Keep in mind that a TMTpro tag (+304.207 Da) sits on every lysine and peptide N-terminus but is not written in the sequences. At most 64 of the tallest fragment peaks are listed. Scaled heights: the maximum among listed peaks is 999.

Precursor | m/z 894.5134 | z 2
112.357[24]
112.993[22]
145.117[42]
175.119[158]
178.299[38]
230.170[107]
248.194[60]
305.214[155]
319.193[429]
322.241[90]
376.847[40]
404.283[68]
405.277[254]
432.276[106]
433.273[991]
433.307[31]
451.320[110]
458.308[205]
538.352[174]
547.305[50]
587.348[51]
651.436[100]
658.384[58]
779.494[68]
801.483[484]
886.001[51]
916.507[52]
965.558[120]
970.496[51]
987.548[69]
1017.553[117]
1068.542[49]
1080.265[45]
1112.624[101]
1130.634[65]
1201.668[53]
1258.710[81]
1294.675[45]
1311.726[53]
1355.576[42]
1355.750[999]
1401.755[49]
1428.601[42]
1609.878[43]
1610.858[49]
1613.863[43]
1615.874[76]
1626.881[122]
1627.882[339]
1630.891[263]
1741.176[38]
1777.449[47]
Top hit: QPGAITDLTEAVLR [0.99]
PTMs: only the fixed ones
Elemental formula: C72[13C]7H135N19[15N]2O25
Mass error: +0.5 ppm
Explained intensity: 57%
Neutral mass: 1787.012 Da
Order not shown by the fragments: L8-T9, V12-L13
Ion assignments: 175.119 (y1), 305.214 (tag ion), 405.277 (a1), 433.273 (b1), 458.308 (y4), 587.348 (b3), 658.384 (b4), 801.483 (y7), 886.001 (p-NH3^2+), 916.507 (y8), 987.548 (b7), 1017.553 (y9), 1112.624 (y10-H2O), 1130.634 (y10), 1201.668 (b9), 1258.710 (y12), 1355.750 (y13), 1401.755 (b11)

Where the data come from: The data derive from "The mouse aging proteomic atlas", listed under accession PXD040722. The sample originates from Mus musculus. Experimental condition: strain: C57BL/6J; genotype: wild type; mixed in run: ages 6, 15, 24 and 30 months. Digestion protease: trypsin. Measured on Orbitrap Fusion Lumos.